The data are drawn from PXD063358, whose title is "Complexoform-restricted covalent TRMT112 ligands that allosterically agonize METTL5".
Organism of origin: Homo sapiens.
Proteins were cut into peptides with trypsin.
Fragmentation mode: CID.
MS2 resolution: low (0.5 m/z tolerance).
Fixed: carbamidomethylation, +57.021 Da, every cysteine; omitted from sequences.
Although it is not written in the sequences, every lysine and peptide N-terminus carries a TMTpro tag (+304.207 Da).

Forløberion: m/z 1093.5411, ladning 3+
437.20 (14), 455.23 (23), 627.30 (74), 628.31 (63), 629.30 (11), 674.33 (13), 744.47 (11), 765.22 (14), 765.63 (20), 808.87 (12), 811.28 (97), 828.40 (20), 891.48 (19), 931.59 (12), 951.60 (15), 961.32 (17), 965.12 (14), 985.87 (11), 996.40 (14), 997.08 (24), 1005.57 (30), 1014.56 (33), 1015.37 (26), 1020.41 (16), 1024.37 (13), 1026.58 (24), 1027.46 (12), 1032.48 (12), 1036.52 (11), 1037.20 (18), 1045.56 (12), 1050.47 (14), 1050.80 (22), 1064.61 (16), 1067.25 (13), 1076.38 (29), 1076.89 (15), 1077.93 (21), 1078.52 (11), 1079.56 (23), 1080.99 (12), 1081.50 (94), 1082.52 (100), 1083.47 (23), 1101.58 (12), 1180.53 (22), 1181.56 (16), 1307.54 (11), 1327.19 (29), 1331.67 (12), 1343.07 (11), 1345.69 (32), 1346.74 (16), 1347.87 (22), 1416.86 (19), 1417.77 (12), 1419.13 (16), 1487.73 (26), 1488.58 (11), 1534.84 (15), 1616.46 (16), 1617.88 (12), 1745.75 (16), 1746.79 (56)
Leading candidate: LGLGIDEDEVAAEEPNAAVPDEIPPLEGD
Estimated probability: 90%
Mods: only the fixed ones; Chemical formula: C136[13C]7H225N31[15N]2O54; Explained intensity: 28%; Bond coverage: 8 of 28; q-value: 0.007
Fragment annotation: 1081.50: y10 | 627.30: y6 | 1014.56: b17(2+) | 1345.69: b10 | 1005.57: b17-H2O(2+) | 1487.73: b12 | 1180.53: y11 | 1416.86: b11 | 1181.56: y11 13C | 1346.74: b10 13C | 1745.75: b14 | 1050.47: b18(2+) | 1417.77: b11 13C | 1488.58: b12 13C